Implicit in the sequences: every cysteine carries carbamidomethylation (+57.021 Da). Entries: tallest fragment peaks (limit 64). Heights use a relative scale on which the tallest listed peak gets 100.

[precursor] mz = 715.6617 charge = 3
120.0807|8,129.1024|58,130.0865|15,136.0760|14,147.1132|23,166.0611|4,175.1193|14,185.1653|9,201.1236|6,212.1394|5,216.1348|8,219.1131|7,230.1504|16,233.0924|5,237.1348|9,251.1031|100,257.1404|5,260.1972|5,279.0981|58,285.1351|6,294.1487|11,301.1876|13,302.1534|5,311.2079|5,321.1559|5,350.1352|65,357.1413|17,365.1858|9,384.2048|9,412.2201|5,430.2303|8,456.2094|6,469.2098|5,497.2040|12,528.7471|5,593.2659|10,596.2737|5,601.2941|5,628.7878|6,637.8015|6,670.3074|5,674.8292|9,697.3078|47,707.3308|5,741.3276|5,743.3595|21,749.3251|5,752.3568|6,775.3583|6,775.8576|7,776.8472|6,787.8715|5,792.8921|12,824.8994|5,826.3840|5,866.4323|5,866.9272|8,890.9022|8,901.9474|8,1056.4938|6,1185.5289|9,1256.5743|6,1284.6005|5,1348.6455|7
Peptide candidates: {"DYAFVHFSNREDAVEAM(+15.99)K": 0.99}
Molecular formula: C94H137N25O31S | Monoisotopic mass: 2143.9633 Da | Precursor error: -0.0 ppm | Explained intensity: 67% | Protein match: APOBEC1 complementation factor (A1CF, Q9NQ94) | Location: 267-284 | Observed mass: 2143.963 Da | Order not fixed by the main ion series: D1-Y2, H6-D12
Fragment matches: 147.1132 [y1], 294.1487 [y2], 365.1858 [y3], 775.3583 [y13(2+)], 824.8994 [y14(2+)], 279.0981 [b2], 350.1352 [b3], 497.2040 [b4], 596.2737 [b5], 741.3276 [b12(2+)], 776.8472 [b13(2+)], 826.3840 [b14(2+)], 890.9022 [b15(2+)], 129.1024 [y1-18], 130.0865 [y1-17], 230.1504 [y2-64], 301.1876 [y3-64], 430.2303 [y4-64], 1348.6455 [y12-64], 743.3595 [y13-64(2+)], 792.8921 [y14-64(2+)], 251.1031 [a2], 469.2098 [a4], 219.1131 [int(AF)], 237.1348 [int(VH)], 257.1404 [int(HF-28)], 285.1351 [int(HF)], 384.2048 [int(FVH)], 120.0807 [imm F], 136.0760 [imm Y], 775.8576 [y13(2+) 13C]

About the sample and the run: Sample source (organism): Homo sapiens. Sample conditions: clinical group: histologically normal; time: fetal; material: liver; extract: basic reversed-phase peptide fractionation; method: basic reversed-phase fractionation, LTQ Orbitrap Elite; fraction: 05. For digestion, trypsin was used. Frag. method: HCD.